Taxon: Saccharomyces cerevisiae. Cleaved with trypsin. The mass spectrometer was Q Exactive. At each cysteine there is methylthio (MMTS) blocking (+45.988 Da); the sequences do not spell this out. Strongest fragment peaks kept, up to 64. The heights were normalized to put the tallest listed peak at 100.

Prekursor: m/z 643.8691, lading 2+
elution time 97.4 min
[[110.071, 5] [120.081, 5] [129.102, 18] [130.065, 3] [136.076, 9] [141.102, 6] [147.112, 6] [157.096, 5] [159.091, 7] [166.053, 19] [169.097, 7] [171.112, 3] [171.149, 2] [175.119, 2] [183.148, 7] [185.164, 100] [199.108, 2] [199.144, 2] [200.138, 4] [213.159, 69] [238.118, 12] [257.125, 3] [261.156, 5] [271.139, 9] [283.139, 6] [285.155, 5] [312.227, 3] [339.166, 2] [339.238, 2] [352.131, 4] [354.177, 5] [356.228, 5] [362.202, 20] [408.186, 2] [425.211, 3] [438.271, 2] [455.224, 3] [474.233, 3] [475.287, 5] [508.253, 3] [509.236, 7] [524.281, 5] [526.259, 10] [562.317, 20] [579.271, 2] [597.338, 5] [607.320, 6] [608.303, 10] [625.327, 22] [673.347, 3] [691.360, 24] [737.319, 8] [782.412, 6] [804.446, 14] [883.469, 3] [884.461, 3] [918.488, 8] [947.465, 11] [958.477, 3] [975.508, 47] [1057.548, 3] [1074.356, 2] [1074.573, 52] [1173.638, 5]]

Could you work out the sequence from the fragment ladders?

The precursor has m/z 643.8691 and charge 2+, which gives a neutral mass of 1285.724 Da.

y series read C-terminus first; origin at water plus a proton (19.018):
y1 147.112: +128.094 = K
y2 261.156: +114.044 = N
y3 362.202: +101.046 = T
y4 475.287: +113.085 = L/I
y5 562.317: +87.030 = S
y6 691.360: +129.043 = E
y7 804.446: +113.086 = L/I
y8 918.488: +114.042 = N
y9 975.508: +57.020 = G
y10 1074.573: +99.065 = V
y11 1173.638: +99.065 = V
The last y ion falls 113.09 short of MH+, which corresponds to L/I

b ions, from the N-terminus, starting at a proton (1.007):
b2 213.159: +212.152 = a gap that fits L/I + V (order open)
b3 312.227: +99.068 = V

Peptide match IVVGNIESITNK; calc. mass 1285.724 Da. These steps cannot tell L from I.

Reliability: secure
Fragment assignments:
- 129.102: y1-18
- 147.112: y1
- 157.096: internal-VG
- 171.149: internal-VV-28
- 185.164: a2
- 199.144: internal-VV
- 213.159: b2
- 261.156: y2
- 271.139: internal-VGN
- 285.155: internal-GNI
- 312.227: b3
- 362.202: y3
- 475.287: y4
- 562.317: y5
- 673.347: y6-18
- 691.360: y6
- 804.446: y7
- 918.488: y8
- 958.477: y9-17
- 975.508: y9
- 1057.548: y10-17
- 1074.573: y10
- 1173.638: y11